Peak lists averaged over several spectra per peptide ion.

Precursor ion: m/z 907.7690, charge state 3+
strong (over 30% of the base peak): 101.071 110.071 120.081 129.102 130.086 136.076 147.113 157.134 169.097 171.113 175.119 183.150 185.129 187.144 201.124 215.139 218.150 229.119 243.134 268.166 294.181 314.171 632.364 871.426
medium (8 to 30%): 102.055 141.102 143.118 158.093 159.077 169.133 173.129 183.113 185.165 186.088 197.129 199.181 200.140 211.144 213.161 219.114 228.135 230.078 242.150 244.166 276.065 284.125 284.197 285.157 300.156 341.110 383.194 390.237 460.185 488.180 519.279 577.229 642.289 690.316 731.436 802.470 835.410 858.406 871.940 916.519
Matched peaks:
147.113,y1 +K
218.150,y2 +A
390.237,y4 +TA
519.279,y5 +E
632.364,y6 +L
731.436,y7 +V
802.470,y8 +A
577.229,b5
690.316,b6 +L
858.406,b8 +PA
129.102,y1-H2O
130.086,y1-NH3
200.140,y2-H2O
201.124,y2-NH3
341.110,b3-H2O
488.180,b4-H2O
102.055,a1
268.166,int. PAV
284.197,int. AVL
300.156,int. IN(+0.98)A
383.194,int. PAVN(+0.98)
642.289,int. PAVN(+0.98)C(+57.02)V
120.081,Imm-F
Possible sequences:
1) EN(+0.98)NFALPAVN(+0.98)C(+57.02)VGTDSIN(+0.98)AVLETAAK (50%)
2) ENN(+0.98)FALPAVN(+0.98)C(+57.02)VGTDSIN(+0.98)AVLETAAK (40%)
The doubt is over which residue is modified.
Organism: Escherichia coli

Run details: The sample was obtained from Escherichia coli. These are HCD spectra.